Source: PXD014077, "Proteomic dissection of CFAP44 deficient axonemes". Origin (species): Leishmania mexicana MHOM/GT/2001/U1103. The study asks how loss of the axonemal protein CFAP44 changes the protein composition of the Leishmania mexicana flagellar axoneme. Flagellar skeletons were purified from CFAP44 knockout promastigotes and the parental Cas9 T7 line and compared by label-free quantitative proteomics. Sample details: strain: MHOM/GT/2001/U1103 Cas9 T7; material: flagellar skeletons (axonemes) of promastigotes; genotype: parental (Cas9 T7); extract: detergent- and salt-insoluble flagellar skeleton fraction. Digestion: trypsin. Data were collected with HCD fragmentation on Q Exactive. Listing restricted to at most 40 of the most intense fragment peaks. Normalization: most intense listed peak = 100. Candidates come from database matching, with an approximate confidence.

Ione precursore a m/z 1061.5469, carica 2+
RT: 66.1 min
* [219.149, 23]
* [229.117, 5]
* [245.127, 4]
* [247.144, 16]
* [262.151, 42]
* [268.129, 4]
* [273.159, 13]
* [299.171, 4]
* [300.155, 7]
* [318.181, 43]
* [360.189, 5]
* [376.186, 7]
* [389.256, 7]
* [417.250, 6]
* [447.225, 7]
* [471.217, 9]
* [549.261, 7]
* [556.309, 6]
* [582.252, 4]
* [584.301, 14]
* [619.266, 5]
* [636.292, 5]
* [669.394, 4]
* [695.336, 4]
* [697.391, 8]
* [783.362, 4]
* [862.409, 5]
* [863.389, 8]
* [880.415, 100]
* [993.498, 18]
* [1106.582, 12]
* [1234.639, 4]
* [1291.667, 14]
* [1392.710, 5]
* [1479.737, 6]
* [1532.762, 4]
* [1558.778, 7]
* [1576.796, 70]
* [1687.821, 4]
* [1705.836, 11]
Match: AVFVEPSTGQLIPFSATDSR
Certainty: very high, 99%
Monoisotopic mass: 2121.0742 Da | Mass error: +2.4 ppm | Share of listed intensity explained: 88% | Bonds covered: 14 of 19 | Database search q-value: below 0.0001 | Protein match: Coiled-coil domain-containing protein 135 (LMXM_05_1020, E9AKK8) | Position in protein: 271-290 | Observed mass: 2121.079 Da
Fragment matches: {"262.151": "y2", "549.261": "y5", "636.292": "y6", "783.362": "y7", "880.415": "y8", "993.498": "y9", "1106.582": "y10", "1234.639": "y11", "1291.667": "y12", "1392.710": "y13", "1479.737": "y14", "1576.796": "y15", "1705.836": "y16", "318.181": "b3", "417.250": "b4", "245.127": "y2-NH3", "619.266": "y6-NH3", "862.409": "y8-H2O", "863.389": "y8-NH3", "1558.778": "y15-H2O", "1687.821": "y16-H2O", "389.256": "a4", "219.149": "internal VF-CO", "229.117": "internal VE", "247.144": "internal VF", "299.171": "internal GQL", "376.186": "internal FVE", "471.217": "internal PSTGQ", "584.301": "internal PSTGQL"}